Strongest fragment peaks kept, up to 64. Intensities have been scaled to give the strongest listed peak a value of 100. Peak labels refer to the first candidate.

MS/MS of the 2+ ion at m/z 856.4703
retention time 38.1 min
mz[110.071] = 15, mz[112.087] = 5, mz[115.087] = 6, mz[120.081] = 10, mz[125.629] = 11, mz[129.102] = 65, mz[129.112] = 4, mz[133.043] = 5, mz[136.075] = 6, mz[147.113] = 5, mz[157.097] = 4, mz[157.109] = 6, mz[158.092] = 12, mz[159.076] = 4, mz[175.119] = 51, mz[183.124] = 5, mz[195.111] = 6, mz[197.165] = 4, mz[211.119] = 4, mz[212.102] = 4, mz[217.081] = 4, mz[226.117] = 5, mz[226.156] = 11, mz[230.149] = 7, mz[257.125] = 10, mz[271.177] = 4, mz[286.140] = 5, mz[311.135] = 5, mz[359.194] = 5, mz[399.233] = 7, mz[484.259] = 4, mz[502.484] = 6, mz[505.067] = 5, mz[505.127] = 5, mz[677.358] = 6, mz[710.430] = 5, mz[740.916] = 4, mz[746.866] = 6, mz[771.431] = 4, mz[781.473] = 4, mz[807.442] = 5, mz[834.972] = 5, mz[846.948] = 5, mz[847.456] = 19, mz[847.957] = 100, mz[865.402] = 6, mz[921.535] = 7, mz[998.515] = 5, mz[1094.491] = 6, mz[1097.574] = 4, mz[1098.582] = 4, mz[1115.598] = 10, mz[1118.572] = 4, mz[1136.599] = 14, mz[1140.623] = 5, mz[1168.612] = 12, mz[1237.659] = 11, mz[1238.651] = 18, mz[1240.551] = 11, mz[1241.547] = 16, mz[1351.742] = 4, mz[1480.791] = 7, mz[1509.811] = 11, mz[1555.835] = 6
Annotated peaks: 112.09 = Imm-R-NH3, 129.10 = internal GV-CO, 129.11 = a1, 133.04 = Imm-C(cam), 157.10 = internal GV, 157.11 = y1-H2O, 158.09 = y1-NH3, 175.12 = y1, 211.12 = b2-NH3, 257.13 = internal AQG, 271.18 = y2-NH3, 399.23 = y4-NH3, 484.26 = b5, 677.36 = b14++, 710.43 = b7, 781.47 = b8, 847.46 = precursor-H2O++, 847.96 = precursor-NH3++, 998.52 = b10, 1097.57 = b11, 1098.58 = y11-NH3, 1115.60 = y11, 1140.62 = a12, 1168.61 = b12, 1555.84 = y16
Best match: RAAQGLLAC[Carbamidomethyl]GVAQGALR
How sure: near certain
Could also be: n/a
Chemical formula: C71H126N26O21S
Bond coverage: 10 of 16
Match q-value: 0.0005
Specificity: one end was not made by the enzyme

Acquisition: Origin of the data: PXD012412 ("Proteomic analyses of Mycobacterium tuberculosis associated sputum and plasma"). Organisms in this study: Mycobacterium tuberculosis and Homo sapiens. Experimental condition: extract: FASP tryptic digest. The protease here was trypsin. Recorded with HCD fragmentation (instrument: Q Exactive).